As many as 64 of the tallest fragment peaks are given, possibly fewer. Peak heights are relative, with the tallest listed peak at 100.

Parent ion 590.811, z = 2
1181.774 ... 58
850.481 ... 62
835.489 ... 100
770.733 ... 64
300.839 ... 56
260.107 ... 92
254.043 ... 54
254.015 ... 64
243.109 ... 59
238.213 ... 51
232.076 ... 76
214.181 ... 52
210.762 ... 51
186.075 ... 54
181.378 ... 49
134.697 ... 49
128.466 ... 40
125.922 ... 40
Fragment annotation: 260.107 [b3], 850.481 [y7]
Match: MGAASVLQFTR
Match confidence: tentative
Close rivals: none

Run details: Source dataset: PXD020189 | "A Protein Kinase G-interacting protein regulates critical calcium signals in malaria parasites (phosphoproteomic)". Organism of origin: Plasmodium berghei ANKA. The sample: strain: ANKA. Proteolytic enzyme: trypsin. Acquisition instrument: Orbitrap Fusion Lumos.